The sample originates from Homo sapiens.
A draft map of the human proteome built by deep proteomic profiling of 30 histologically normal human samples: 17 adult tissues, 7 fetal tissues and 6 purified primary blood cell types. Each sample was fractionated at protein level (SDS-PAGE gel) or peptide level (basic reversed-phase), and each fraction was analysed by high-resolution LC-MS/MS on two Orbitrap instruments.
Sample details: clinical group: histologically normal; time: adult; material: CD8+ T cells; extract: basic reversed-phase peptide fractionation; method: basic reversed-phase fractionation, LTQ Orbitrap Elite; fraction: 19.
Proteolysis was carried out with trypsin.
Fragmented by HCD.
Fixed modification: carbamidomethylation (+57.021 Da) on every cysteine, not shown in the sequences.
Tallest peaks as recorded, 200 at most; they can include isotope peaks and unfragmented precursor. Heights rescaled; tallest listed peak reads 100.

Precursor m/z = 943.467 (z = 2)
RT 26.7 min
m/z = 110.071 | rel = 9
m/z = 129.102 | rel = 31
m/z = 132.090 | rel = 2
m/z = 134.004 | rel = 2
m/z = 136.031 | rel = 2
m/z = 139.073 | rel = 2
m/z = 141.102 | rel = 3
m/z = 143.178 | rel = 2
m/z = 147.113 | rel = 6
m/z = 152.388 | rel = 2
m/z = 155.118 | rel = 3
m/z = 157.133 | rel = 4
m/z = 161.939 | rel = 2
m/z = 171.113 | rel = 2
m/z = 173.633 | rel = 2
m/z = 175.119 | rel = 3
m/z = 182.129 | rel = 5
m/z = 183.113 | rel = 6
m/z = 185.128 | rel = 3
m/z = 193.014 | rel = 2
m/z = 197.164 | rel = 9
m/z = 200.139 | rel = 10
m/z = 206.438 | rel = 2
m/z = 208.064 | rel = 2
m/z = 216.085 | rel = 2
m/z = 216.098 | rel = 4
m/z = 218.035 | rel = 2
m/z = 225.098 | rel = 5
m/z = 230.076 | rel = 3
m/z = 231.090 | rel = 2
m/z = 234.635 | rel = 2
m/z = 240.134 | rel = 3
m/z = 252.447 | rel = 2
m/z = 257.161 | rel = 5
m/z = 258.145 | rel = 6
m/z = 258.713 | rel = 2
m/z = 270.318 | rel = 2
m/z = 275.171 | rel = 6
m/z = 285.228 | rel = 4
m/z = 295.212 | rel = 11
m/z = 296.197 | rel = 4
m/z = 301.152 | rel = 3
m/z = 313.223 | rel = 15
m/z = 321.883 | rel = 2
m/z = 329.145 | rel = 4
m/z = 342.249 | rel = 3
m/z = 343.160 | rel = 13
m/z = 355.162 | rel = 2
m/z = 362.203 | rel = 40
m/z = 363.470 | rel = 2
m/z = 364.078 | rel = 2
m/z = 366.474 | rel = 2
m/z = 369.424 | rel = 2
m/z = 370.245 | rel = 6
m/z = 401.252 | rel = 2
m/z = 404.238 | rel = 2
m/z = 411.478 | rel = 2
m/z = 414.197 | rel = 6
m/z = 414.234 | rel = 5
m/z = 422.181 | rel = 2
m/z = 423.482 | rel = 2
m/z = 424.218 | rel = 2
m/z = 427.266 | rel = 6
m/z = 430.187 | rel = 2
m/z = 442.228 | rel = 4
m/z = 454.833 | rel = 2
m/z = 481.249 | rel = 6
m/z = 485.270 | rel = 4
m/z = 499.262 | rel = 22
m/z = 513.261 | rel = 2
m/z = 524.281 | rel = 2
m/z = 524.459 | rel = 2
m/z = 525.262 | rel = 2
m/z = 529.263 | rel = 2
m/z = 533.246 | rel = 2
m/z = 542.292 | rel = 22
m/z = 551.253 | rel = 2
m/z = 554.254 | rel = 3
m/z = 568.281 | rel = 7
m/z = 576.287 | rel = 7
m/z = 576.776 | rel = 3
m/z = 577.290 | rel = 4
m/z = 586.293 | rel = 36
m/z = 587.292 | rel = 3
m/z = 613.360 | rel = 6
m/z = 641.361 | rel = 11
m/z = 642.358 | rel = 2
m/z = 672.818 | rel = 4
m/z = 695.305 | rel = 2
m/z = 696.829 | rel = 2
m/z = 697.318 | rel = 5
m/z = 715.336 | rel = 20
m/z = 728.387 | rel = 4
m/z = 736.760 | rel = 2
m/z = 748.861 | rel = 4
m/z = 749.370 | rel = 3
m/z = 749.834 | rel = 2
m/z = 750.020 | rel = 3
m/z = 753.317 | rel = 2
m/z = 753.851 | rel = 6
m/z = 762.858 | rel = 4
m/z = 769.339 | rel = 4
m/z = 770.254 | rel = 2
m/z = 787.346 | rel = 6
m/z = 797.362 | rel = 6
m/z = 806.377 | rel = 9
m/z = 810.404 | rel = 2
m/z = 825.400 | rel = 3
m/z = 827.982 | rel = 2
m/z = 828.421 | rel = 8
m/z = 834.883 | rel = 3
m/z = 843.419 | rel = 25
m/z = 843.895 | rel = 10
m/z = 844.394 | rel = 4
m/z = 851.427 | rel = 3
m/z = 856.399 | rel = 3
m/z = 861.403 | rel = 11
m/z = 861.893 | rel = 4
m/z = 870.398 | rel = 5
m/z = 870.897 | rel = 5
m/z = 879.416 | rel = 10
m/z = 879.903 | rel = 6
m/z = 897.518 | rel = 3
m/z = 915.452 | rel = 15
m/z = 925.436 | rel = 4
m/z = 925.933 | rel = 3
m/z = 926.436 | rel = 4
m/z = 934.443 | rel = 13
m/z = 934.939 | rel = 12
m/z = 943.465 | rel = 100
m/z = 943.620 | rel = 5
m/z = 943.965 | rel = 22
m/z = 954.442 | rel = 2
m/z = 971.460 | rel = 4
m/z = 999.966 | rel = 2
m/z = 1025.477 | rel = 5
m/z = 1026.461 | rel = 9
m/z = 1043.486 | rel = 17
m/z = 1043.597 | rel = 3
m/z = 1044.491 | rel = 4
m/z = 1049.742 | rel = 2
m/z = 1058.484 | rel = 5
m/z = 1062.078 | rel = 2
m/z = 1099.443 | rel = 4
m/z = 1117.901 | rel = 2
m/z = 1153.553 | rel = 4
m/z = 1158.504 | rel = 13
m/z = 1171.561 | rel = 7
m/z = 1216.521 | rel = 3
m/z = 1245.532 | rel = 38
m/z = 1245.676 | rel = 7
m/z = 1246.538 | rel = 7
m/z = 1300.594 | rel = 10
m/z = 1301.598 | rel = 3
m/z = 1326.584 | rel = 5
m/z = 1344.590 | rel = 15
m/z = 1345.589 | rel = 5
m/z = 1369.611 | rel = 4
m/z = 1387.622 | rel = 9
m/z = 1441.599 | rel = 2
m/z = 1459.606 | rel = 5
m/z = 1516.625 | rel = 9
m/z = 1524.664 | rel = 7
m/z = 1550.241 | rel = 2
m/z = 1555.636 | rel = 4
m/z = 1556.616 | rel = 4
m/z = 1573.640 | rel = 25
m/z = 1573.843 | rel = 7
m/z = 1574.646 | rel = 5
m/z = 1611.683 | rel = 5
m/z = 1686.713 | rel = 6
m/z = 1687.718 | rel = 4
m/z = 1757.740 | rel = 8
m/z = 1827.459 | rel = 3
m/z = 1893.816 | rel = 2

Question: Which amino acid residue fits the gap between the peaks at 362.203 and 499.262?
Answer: Taking the difference yields 137.059, in agreement with histidine (H), residue mass 137.059.

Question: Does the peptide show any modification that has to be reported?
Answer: The answer is no.

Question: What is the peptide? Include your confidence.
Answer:
1. KALGGDVSDQSLESHSQK	high, 99%

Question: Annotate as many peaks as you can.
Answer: 943.465 = p++, 362.203 = y3+, 586.293 = y5+, 129.102 = y1-H2O+, 843.419 = b9+, 542.292 = b6+, 499.262 = y4+, 943.965 = p++ isotope, 715.336 = y6+, 915.452 = y8+, 313.223 = b3+, 343.160 = int(LGGD), 641.361 = b7+, 295.212 = b3-H2O+, 861.403 = b17-H2O++, 200.139 = b2+, 843.895 = y16++, 879.416 = y17++, 806.377 = b16++, 110.071 = immonium H, 828.421 = y7+, 568.281 = y5-H2O+, 258.145 = y2-NH3+, 370.245 = b4+, 481.249 = y4-H2O+, 183.113 = b2-NH3+, 147.113 = y1+, 275.171 = y2+, 427.266 = b5+, 182.129 = b2-H2O+, 225.098 = int(SH), 257.161 = y2-H2O+, 697.318 = y6-H2O+, 157.133 = int(AL-CO), 844.394 = y16++ isotope, 762.858 = b15++, 861.893 = b17-NH3++, 216.098 = int(QS), 329.145 = int(GGDV), 285.228 = a3+, 728.387 = b8+, 296.197 = b3-NH3+, 672.818 = y12++, 825.400 = b9-H2O+, 230.076 = int(GGD), 587.292 = y5+ isotope, 185.128 = int(AL), 342.249 = a4+, 954.442 = b10-NH3+, 749.834 = y14-H2O++, 810.404 = y7-H2O+, 525.262 = b6-NH3+, 171.113 = int(LG), 524.281 = b6-H2O+

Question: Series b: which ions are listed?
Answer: b2, b3, b4, b5, b6, b7, b8, b9, b15 and b16.